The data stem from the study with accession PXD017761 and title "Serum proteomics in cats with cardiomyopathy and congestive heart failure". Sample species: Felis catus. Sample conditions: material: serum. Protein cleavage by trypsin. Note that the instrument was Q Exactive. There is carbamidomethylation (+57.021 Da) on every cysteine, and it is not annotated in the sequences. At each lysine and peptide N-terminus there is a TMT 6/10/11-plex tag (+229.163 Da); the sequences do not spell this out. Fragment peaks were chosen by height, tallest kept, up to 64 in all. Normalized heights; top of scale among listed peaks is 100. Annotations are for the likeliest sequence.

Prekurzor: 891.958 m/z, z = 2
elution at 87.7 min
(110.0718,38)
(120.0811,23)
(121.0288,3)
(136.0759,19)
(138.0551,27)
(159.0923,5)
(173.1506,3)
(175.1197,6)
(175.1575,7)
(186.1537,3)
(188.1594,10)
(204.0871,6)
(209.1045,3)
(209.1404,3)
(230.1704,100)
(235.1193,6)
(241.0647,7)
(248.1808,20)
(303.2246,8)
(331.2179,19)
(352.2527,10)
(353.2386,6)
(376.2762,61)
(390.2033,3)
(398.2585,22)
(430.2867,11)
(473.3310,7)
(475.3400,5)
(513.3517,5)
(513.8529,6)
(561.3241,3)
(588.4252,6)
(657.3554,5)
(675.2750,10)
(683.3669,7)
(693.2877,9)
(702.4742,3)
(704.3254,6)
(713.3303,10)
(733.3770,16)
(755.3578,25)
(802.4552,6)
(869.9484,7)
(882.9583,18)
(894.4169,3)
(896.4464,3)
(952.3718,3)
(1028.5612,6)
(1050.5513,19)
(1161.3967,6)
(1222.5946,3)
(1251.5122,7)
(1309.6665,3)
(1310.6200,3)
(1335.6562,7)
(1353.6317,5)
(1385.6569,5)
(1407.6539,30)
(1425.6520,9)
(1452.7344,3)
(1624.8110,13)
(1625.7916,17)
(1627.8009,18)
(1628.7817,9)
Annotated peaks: 120.0811 Imm-F; 230.1704 cleaved tag; 303.2246 a(1); 331.2179 b(1); 376.2762 y(1); 430.2867 b(2); 561.3241 b(3); 755.3578 b(5); 882.9583 parent-H2O++; 1028.5612 y(7); 1222.5946 y(9); 1353.6317 y(10); 1407.6539 b(11)
Proposed peptides:
#1 TVMGDFGSFVDK, carrying a sodium ion in place of a proton (+21.982 Da) at an undetermined site, 0.40
#2 something else, 0.60